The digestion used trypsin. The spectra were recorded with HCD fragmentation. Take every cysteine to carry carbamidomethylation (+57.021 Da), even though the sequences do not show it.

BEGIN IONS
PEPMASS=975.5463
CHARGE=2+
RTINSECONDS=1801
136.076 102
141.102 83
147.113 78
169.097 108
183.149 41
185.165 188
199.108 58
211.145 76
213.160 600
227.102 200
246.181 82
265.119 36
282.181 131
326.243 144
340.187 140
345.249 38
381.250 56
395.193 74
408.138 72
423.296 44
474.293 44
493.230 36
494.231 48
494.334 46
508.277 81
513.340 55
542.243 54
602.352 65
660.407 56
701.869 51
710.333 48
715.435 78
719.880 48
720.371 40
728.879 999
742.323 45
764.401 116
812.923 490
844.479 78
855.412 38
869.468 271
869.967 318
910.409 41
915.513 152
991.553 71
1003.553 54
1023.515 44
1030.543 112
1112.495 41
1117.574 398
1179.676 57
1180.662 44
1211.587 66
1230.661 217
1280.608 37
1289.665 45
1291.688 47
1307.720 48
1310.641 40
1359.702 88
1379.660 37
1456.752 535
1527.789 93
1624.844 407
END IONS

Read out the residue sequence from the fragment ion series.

The precursor is at m/z 975.5463, its charge is 2+, and its neutral mass is 1949.078 Da.

Beginning at water plus a proton (19.018), read the y ions from the C-terminus:
y1 147.113: +128.095 = K
y2 246.181: +99.068 = V
y3 345.249: +99.068 = V
y4 474.293: +129.044 = E
y5 602.352: +128.059 = Q
y6 715.435: +113.083 = L/I
y7 844.479: +129.044 = E
y8 915.513: +71.034 = A
y9 1030.543: +115.030 = D
y10 1117.574: +87.031 = S
y11 1230.661: +113.087 = L/I
y12 1359.702: +129.041 = tentatively E
y13 1456.752: +97.050 = P
y14 1527.789: +71.037 = A
y15 1624.844: +97.055 = P
From the last y ion up to MH+: 325.24 = an open gap

Reading the b ions from the N-terminus, with a proton (1.007) as the start:
b2 213.160: +212.153 = tentatively L/I + V, order unknown
b3 326.243: +113.083 = L/I
b4 423.296: +97.053 = P
b5 494.334: +71.038 = A

Putting the steps together: [212.153 Da]LPAP[129.041 Da]LSDAELQEVVK. This is not a full sequence. Mass does not tell L from I, so L stands for either.

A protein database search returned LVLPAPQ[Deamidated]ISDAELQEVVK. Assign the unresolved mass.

LV accounts for the 212.153 gap (calc. 212.152).
Q[Deamidated] accounts for the 129.041 gap (calc. 129.043).
Calculated mass 1949.072 Da; observed 1949.078 Da.

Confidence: 0.99
Fragment ions:
  141.102 int. PA-CO
  147.113 y_1+
  169.097 int. PA
  183.149 int. LP-CO
  185.165 a_2+
  199.108 int. PQ[Deamidated]-CO
  211.145 int. LP
  213.160 b_2+
  227.102 int. PQ[Deamidated]
  246.181 y_2+
  282.181 int. LPA
  326.243 b_3+
  340.187 int. PQ[Deamidated]I
  345.249 y_3+
  381.250 int. VLPA
  395.193 int. PAPQ[Deamidated]
  423.296 b_4+
  474.293 y_4+
  494.334 b_5+
  508.277 int. PAPQ[Deamidated]I
  542.243 int. PQ[Deamidated]ISD
  602.352 y_5+
  715.435 y_6+
  719.880 y_13-H2O++
  720.371 y_13-NH3++
  728.879 y_13++
  764.401 y_14++
  812.923 y_15++
  844.479 y_7+
  869.468 y_16++
  869.967 y_16++ 13C
  915.513 y_8+
  1030.543 y_9+
  1117.574 y_10+
  1230.661 y_11+
  1359.702 y_12+
  1456.752 y_13+
  1527.789 y_14+
  1624.844 y_15+